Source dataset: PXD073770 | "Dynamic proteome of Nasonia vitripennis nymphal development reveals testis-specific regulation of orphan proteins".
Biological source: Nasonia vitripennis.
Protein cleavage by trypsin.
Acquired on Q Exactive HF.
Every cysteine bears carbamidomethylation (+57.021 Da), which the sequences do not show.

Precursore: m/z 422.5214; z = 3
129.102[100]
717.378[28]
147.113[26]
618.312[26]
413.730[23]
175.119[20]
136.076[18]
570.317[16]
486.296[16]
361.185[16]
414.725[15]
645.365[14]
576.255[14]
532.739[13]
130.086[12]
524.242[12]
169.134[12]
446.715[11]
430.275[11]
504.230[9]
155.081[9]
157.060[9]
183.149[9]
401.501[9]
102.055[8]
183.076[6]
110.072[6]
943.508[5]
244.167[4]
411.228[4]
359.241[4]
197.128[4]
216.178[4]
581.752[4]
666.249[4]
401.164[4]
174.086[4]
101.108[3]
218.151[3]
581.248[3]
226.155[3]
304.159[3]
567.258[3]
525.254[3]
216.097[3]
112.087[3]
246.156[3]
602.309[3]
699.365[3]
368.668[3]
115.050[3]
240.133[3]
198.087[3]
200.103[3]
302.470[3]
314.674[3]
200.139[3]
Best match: NSGDRPDYGER (0.99)
PTMs: none
Monoisotopic mass: 1264.5432 Da
Precursor error: -0.7 ppm
Matched intensity: 24%
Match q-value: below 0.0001
Residues whose order the peaks leave open: P6-D7
Peak annotations: [(102.055, "imm. E"), (112.087, "imm. R-NH3"), (136.076, "imm. Y"), (174.086, "a2"), (175.119, "y1"), (304.159, "y2"), (361.185, "y3"), (368.668, "y6^2+"), (446.715, "y7^2+"), (504.230, "y8^2+"), (524.242, "y4"), (532.739, "y9^2+"), (567.258, "y10-H2O^2+"), (576.255, "y10^2+")]